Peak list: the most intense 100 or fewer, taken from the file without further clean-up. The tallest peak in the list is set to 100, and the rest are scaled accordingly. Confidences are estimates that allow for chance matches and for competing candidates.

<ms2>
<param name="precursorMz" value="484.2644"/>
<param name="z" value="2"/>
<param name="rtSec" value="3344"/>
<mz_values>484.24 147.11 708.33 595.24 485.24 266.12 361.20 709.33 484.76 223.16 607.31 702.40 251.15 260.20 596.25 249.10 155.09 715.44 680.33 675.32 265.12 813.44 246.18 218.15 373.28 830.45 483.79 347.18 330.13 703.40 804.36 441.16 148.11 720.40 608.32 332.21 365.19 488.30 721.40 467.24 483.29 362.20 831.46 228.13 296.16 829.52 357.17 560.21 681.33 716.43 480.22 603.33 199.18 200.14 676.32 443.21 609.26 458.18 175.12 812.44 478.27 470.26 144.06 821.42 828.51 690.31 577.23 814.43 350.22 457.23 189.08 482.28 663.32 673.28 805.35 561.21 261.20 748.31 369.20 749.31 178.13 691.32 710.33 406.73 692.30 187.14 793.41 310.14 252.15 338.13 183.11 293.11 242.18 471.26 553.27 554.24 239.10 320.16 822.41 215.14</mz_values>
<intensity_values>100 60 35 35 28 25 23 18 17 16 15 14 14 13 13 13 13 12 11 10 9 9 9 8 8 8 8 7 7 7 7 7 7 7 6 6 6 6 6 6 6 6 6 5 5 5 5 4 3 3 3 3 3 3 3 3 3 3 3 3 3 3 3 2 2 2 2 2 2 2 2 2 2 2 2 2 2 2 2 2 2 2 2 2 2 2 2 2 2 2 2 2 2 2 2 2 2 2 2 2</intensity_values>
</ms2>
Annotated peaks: 147.11 is y1 +K; 260.20 is y2 +L; 373.28 is y3 +L; 488.30 is y4 +D; 603.33 is y5 +D; 702.40 is y6 +V; 830.45 is y7 +Q; 266.12 is b2 +HQ; 365.19 is b3 +V; 480.22 is b4 +D; 595.24 is b5 +D; 708.33 is b6 +L; 821.42 is b7 +L; 242.18 is y2-H2O; 812.44 is y7-H2O; 813.44 is y7-NH3; 406.73 is y7-H2O 2+; 249.10 is b2-NH3; 347.18 is b3-H2O; 577.23 is b5-H2O; 690.31 is b6-H2O; 680.33 is a6; 793.41 is a7; 200.14 is QV-CO internal; 228.13 is QV internal; 330.13 is VDD internal; 443.21 is VDDL internal; 457.23 is DDLL internal; 148.11 is y1 M+1; 261.20 is y2 M+1; 596.25 is b5 M+1; 681.33 is a6 M+1; 691.32 is b6-H2O M+1; 709.33 is b6 M+1; 710.33 is b6 M+2; 814.43 is y7-NH3 M+1; 831.46 is y7 M+1
Sequence: HQVDDLLK
Reliability: confident
Close rivals: none
Modified residues: none
Monoisotopic mass: 966.5134 Da
Precursor error: +0.8 ppm
Protein: UvrABC system protein B (uvrB, A0A150WD95)
Residues: 434-441
Measured neutral mass: 966.514 Da
Apparently also in the isolation window: HLVQELVK, 2+, precursor 483.29. Ions: 246.18 is y2; 251.15 is b2; 350.22 is b3; 478.27 is b4; 607.31 is b5; 715.44 is y6

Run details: Experimental condition: organism: Bdellovibrio bacteriovorus; material: cells; extract: whole cell extract; method: Q Exactive, HCD, 120 min gradient. Enzymatic digestion was performed using trypsin. How were the ions fragmented? By HCD.